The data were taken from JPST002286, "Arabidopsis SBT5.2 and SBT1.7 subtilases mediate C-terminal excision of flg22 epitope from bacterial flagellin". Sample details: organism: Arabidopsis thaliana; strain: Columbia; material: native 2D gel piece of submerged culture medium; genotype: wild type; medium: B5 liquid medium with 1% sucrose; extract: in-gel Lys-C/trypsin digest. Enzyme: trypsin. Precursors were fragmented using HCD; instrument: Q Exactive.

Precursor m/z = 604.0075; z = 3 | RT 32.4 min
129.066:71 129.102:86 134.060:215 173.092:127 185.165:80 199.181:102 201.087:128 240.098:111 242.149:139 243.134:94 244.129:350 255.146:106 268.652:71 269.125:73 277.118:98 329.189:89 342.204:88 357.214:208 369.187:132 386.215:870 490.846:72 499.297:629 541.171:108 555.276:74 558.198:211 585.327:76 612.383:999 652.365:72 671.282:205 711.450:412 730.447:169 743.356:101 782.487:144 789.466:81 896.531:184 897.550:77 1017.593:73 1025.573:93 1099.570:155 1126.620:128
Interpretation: SGVILDVTENAVLLGGPR 0.99
Precursor error: +0.6 ppm
Intensity explained: 63%
Precursor neutral mass: 1809.001 Da
Order not fixed by the main ion series: S1-V3, L5-D6, G15-R18
Annotation: {"y4": 386.22, "y5 +L": 499.30, "y6 +L": 612.38, "y7 +V": 711.45, "y8 +A": 782.49, "y9 +N": 896.53, "y10 +E": 1025.57, "y11 +T": 1126.62, "b3 +SGV": 244.13, "b4 +I": 357.21, "b6 +LD": 585.33, "b11": 1099.57, "y2-NH3": 255.15, "y4-NH3": 369.19, "internal-ILD": 342.20}